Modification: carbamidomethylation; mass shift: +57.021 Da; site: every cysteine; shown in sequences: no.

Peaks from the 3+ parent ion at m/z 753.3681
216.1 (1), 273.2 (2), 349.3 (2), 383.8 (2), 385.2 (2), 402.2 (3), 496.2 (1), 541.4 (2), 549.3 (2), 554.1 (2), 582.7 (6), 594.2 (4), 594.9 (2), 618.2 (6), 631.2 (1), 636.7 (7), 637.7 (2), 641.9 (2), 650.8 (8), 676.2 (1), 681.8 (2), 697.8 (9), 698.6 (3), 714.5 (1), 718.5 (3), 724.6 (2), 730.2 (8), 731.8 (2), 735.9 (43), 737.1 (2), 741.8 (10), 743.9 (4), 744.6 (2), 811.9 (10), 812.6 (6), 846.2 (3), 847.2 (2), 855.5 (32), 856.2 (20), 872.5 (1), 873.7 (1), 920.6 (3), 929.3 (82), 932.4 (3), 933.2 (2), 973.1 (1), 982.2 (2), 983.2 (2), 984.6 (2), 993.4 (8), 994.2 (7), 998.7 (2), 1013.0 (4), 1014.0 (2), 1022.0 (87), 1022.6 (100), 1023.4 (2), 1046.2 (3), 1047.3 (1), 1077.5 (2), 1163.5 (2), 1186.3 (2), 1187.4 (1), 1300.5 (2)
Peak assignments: 554.1 y10++; 582.7 y11++ +G; 697.8 y13++ +CA; 811.9 y15++ +DL; 855.5 y16++ +S; 929.3 y17++ +F; 993.4 y18++ +E; 1022.0 y19++ +G; 402.2 b4; 984.6 y18-H2O++; 1013.0 y19-H2O++; 385.2 b4-NH3; 741.8 b14-NH3++ or b14-H2O++
Peptide call: SQGEFSDLCAGPHIQNLSGIK
Estimated confidence: confident, 99%
Elemental formula: C96H152N28O33S
Mass error: +1.2 ppm
Intensity explained: 47%
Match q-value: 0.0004
Specificity: one end was not made by the enzyme
Residues the ladder does not order: S1-Q2, D7-L8, C9-A10, P12-K21

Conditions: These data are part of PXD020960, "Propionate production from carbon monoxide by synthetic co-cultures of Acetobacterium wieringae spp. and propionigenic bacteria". Species in the dataset: Acetobacterium wieringae and Anaerotignum neopropionicum DSM 3847. Experimental condition: strain: Acetobacterium wieringae strain JM + Anaerotignum neopropionicum DSM 3847; material: cell pellet; treatment: carbon monoxide with 20 mM acetate; medium: basal medium with 1 mM formate, 0.1 g/L yeast extract, 20 mM acetate, CO/N2/CO2 (50:30:20) headspace; time: day 15; extract: SDS lysate, in-gel trypsin digest; fraction: gel slice 1. Proteolysis was carried out with trypsin. The mass spectrometer used was LTQ Orbitrap, with CID as the fragmentation method. Fragments were measured at unit resolution, so match them within 0.5 m/z.